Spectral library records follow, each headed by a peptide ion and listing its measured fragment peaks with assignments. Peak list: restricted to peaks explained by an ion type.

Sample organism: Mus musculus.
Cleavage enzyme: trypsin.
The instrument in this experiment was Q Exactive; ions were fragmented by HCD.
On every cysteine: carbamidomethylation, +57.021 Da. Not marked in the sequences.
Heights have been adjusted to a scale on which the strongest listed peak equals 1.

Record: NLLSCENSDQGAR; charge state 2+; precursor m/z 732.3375
BEGIN PEAKS
102.06 0.05 E immonium
175.12 0.19 y1
183.11 0.10 int LS-H2O
200.14 1.00 a2
201.12 0.07 int LS
228.13 0.77 b2
248.07 0.07 int SC
303.18 0.07 y3
323.21 0.06 b3-H2O
341.22 0.36 b3
431.24 0.17 y4
518.71 0.05 y9++
546.26 0.06 y5
633.29 0.08 y6
747.34 0.13 y7
876.38 0.17 y8
1036.42 0.23 y9
1105.43 0.06 y10-H2O
1123.44 0.79 y10
1236.54 0.36 y11
END PEAKS
Estimated probability: 99%

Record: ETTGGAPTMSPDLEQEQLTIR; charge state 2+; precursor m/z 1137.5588
BEGIN PEAKS
175.12 0.15 y1
199.11 0.08 int PT
371.16 0.07 b4-H2O
389.25 0.16 y3
417.18 0.20 int PTMS
428.18 0.20 b5-H2O
489.23 0.08 a6
499.22 0.37 b6-H2O
517.23 0.18 b6
630.39 0.06 y5
759.43 0.09 y6
846.36 0.07 b9
870.43 0.07 y15-H2O++
879.44 0.51 y15++
879.95 0.61 y15++ isotope
887.50 0.15 y7
914.97 0.11 y16++
933.41 0.08 b10
1016.53 0.10 y8
1129.62 0.13 y9
1341.70 0.82 y11
1428.73 0.65 y12
1559.76 0.20 y13
1660.83 0.09 y14
1740.84 0.12 y15-NH3
1757.86 1.00 y15
END PEAKS
Estimated probability: 99%